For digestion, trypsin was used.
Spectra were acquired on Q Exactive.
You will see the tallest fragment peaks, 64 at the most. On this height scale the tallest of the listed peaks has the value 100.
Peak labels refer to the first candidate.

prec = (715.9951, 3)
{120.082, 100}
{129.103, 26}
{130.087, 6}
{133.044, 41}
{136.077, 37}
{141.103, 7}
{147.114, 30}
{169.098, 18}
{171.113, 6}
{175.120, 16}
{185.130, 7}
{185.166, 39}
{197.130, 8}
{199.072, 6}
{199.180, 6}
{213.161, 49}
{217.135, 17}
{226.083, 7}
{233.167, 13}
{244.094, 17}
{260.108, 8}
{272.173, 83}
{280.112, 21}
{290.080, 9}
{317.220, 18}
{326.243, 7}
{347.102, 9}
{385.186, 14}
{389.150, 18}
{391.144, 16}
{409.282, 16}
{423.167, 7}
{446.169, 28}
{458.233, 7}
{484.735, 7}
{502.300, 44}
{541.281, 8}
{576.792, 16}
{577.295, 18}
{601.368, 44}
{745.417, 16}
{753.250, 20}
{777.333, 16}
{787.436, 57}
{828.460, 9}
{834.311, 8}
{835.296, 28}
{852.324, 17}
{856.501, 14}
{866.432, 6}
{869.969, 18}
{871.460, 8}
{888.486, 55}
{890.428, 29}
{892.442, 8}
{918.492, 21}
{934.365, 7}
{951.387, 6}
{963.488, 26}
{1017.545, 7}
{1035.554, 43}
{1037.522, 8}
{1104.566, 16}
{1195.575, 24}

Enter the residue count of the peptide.
The peptide has 19 residues.

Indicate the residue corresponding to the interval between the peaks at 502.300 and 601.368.
Observed difference: 99.068. Matching residue: valine (V). Residue mass: 99.068.

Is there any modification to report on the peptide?
Yes, as follows: carbamidomethylation on C5 and carbamidomethylation on C9.

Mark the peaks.
147.114  y1 +K
317.220  y3 +GI
502.300  y5 +GQ
601.368  y6 +V
787.436  y8 +AD
888.486  y9 +T
1035.554  y10 +F
1195.575  y11 +C(cam)
244.094  b2 +EN
753.250  b6
852.324  b7 +V
951.387  b8 +V
129.103  y1-H2O
130.087  y1-NH3
871.460  y9-NH3
1017.545  y10-H2O
226.083  b2-H2O
389.150  b3-H2O
446.169  b4-H2O
834.311  b7-H2O
835.296  b7-NH3
934.365  b8-NH3
171.113  GI internal
260.108  VC(cam) internal
290.080  C(cam)E internal
347.102  GC(cam)E internal
120.082  imm(F)
133.044  imm(C(cam))
136.077  imm(Y)

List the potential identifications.
- ENYGC(cam)EVVC(cam)FTADVGQGIK (confidence 99%)

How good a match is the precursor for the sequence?
+5.9 ppm, based on a calculated m/z of 715.9908.

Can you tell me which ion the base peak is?
The peak at m/z 120.082 is assigned to imm(F), which represents the immonium ion of phenylalanine.

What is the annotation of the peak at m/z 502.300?
Peak m/z 502.300 -> y5: the last 5 residues (GQGIK), charge 1+.